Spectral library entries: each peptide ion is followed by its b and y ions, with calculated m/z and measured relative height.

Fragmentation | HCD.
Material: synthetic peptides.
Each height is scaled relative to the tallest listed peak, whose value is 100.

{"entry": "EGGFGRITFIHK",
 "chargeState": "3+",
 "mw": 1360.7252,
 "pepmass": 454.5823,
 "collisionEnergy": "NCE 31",
 "mass_to_charge": [147.113, 187.071, 272.666, 284.172, 397.256, 457.782, 486.293, 544.324, 559.827, 588.338, 608.317, 616.849, 645.372],
 "int": [28, 4, 3, 28, 10, 8, 100, 23, 19, 22, 6, 18, 16],
 "annotation": ["y1", "b2", "y4 2+", "y2", "y3", "y7 2+", "y8 2+", "y4", "y9 2+", "y10 2+", "b11 2+", "y11 2+", "y5"]}

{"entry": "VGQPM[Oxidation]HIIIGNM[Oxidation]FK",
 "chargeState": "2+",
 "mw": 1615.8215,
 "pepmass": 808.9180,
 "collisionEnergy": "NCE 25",
 "mass_to_charge": [147.113, 285.156, 612.281, 662.331, 666.303, 666.844, 725.365, 759.384, 779.387, 838.449, 892.471, 951.533, 1005.555, 1088.592, 1332.680],
 "int": [5, 5, 22, 8, 7, 100, 18, 14, 8, 25, 6, 13, 14, 6, 13],
 "annotation": ["y1", "b3", "y5", "b12 2+", "b6", "y11 2+", "y6", "y13 2+", "b7", "y7", "b8", "y8", "b9", "y9", "y11"]}

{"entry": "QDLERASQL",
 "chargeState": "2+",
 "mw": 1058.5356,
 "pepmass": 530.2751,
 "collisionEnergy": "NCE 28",
 "mass_to_charge": [132.102, 244.093, 260.160, 347.193, 357.177, 357.182, 400.698, 408.732, 418.230, 464.728, 486.219, 574.331, 642.321, 703.373, 713.358, 800.390, 816.457, 928.448, 931.484],
 "int": [53, 51, 18, 9, 17, 17, 11, 4, 2, 53, 2, 40, 9, 61, 12, 48, 100, 24, 51],
 "annotation": ["y1", "b2", "y2", "y3", "b3", "b6 2+", "b7 2+", "y7 2+", "y4", "b8 2+", "b4", "y5", "b5", "y6", "b6", "b7", "y7", "b8", "y8"]}

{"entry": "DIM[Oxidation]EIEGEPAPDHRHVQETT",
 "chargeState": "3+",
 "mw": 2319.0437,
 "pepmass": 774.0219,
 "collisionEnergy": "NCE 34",
 "mass_to_charge": [120.066, 221.113, 229.118, 376.154, 435.725, 478.214, 504.254, 505.196, 577.283, 610.294, 645.813, 694.339, 714.342, 758.861, 787.371, 851.893, 870.443, 908.435, 972.956, 1007.502, 1122.529, 1219.581, 1387.671],
 "int": [11, 13, 61, 83, 17, 11, 14, 47, 10, 62, 11, 100, 26, 5, 36, 41, 20, 24, 12, 57, 6, 31, 17],
 "annotation": ["y1", "y2", "b2", "b3", "y7 2+", "y4", "y8 2+", "b4", "y5", "y10 2+", "y11 2+", "y12 2+", "y6", "y13 2+", "y14 2+", "y15 2+", "y7", "y16 2+", "y17 2+", "y8", "y9", "y10", "y12"]}

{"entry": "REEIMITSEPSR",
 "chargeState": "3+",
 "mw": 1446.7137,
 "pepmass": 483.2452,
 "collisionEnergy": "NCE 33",
 "mass_to_charge": [175.119, 180.106, 262.151, 286.151, 288.143, 330.163, 338.667, 359.204, 386.705, 415.194, 437.229, 488.246, 528.278, 575.278, 659.318, 676.326, 772.402, 789.410, 873.450, 920.451, 960.482, 1089.525],
 "int": [14, 5, 3, 2, 1, 2, 1, 64, 1, 23, 5, 15, 55, 52, 100, 65, 23, 14, 2, 1, 1, 1],
 "annotation": ["y1", "y3 2+", "y2", "b2", "y5 2+", "b5 2+", "y6 2+", "y3", "b6 2+", "b3", "b7 2+", "y4", "b4", "y5", "b5", "y6", "b6", "y7", "b7", "y8", "b8", "b9"]}

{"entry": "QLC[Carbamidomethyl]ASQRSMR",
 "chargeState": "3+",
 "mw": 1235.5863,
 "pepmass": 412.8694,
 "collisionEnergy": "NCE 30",
 "mass_to_charge": [175.119, 242.150, 275.150, 339.179, 382.695, 393.191, 418.214, 498.229, 531.745, 554.771],
 "int": [24, 2, 2, 2, 35, 5, 66, 100, 2, 14],
 "annotation": ["y1", "b2", "y4 2+", "y5 2+", "y6 2+", "y3", "y7 2+", "y8 2+", "b9 2+", "y9 2+"]}

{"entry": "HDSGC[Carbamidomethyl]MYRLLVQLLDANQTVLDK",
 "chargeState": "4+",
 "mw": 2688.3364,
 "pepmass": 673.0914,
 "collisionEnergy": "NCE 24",
 "mass_to_charge": [147.113, 253.093, 262.140, 375.224, 409.224, 411.855, 444.743, 444.878, 474.292, 487.564, 502.256, 525.259, 558.798, 560.737, 562.953, 575.340, 617.279, 666.813, 703.398, 705.675, 730.842, 739.358, 787.384, 817.441, 843.926, 888.479, 901.440, 936.958, 1003.505, 1116.589],
 "int": [6, 4, 10, 14, 3, 4, 5, 3, 5, 14, 5, 9, 7, 4, 3, 10, 24, 37, 8, 3, 100, 6, 68, 19, 8, 17, 15, 6, 49, 9],
 "annotation": ["y1", "b2", "y2", "y3", "y7 2+", "b10 3+", "y8 2+", "b11 3+", "y4", "b12 3+", "y9 2+", "b13 3+", "y10 2+", "b9 2+", "b14 3+", "y5", "b10 2+", "b11 2+", "y6", "b18 3+", "b12 2+", "b19 3+", "b13 2+", "y7", "b14 2+", "y8", "b15 2+", "b16 2+", "y9", "y10"]}